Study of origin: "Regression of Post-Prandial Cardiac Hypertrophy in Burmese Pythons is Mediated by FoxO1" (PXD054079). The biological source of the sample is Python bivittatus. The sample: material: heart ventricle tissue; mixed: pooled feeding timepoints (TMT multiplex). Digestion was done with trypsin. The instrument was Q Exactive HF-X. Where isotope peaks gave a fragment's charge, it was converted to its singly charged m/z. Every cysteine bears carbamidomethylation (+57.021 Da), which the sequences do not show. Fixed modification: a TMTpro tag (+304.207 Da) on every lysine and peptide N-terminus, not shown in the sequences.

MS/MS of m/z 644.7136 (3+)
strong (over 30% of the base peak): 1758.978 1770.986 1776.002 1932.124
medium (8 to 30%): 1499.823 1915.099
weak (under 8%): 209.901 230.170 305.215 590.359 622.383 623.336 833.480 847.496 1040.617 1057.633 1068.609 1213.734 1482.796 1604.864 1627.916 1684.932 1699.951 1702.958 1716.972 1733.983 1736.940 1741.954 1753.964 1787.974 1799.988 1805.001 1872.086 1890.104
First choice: REERPLPQGNK 90%
Modified residues: only the fixed ones; Calculated monoisotopic mass: 1931.1198 Da; Matched intensity: 33%; Cleavages seen: 5 of 10; Protein match: Transforming growth factor beta receptor type 3 isoform X1 (TGFBR3, A0A9F2KWS4); Location: 148-158; Protein's organism: Python bivittatus; Stretches of unproven order: R1-E2, P5-L6, P7-Q8, G9-K11
Assignments:
* 305.215 = cleaved tag
* 590.359 = b2
* 622.383 = y3
* 847.496 = y5
* 1057.633 = y7
* 1068.609 = b6-NH3
* 1213.734 = y8
* 1932.124 = parent